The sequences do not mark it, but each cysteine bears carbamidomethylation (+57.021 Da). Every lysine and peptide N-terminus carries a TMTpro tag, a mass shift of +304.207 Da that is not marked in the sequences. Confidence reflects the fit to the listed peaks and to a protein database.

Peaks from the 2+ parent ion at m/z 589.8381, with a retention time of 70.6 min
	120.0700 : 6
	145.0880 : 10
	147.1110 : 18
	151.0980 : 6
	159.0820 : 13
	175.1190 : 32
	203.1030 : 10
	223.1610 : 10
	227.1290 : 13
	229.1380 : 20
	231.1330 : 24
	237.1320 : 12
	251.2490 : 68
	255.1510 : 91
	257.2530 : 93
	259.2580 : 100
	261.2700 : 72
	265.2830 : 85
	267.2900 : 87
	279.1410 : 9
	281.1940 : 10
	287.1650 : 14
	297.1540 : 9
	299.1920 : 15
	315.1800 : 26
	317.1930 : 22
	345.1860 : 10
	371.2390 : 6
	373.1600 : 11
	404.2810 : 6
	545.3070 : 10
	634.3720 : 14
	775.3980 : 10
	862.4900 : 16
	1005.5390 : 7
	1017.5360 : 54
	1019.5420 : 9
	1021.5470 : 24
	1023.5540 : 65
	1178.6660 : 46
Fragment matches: 1178.6660 = p+, 175.1190 = y1+, 317.1930 = y3+, 862.4900 = b5+, 634.3720 = b3+, 545.3070 = y5+, 775.3980 = y7+, 404.2810 = b1+
Interpretation: VTELDAAR - probable, 90%
Modifications: only the fixed ones | Calculated monoisotopic mass: 1177.6627 Da | Matched intensity: 13% | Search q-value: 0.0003

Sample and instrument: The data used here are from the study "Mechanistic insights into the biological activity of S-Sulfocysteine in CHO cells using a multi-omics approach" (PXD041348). Source organism: Cricetulus griseus. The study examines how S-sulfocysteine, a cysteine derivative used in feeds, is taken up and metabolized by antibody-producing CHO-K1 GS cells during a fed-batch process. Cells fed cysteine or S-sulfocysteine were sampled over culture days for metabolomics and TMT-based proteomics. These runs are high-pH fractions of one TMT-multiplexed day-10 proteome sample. Sample conditions: run type: fraction series; strain: CHO-K1 GS; material: cells; extract: tryptic peptides, high pH reversed-phase fraction; fraction: fraction 1. Digestion protease: trypsin. Recorded on timsTOF Pro.